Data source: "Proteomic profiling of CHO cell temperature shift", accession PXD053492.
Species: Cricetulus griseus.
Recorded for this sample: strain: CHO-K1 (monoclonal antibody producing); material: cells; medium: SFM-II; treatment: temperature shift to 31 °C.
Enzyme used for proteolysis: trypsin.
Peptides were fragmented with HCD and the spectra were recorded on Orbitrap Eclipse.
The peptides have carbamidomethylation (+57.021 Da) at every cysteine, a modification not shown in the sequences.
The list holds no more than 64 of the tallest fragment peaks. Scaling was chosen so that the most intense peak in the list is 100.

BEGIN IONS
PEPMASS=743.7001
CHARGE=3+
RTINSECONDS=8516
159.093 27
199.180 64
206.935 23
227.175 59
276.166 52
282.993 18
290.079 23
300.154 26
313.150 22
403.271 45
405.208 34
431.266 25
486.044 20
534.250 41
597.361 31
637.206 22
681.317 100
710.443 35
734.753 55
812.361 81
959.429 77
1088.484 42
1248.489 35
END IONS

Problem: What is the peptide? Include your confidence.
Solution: LLIADLAISACEFMFEETR
Assignment confidence: 99%

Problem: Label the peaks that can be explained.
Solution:
276.166  y(2)
405.208  y(3)
534.250  y(4)
681.317  y(5)
812.361  y(6)
959.429  y(7)
1088.484  y(8)
1248.489  y(9)
227.175  b(2)
710.443  b(7)
199.180  a(2)
290.079  int CE
300.154  int IAD

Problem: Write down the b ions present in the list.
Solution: b2 and b7.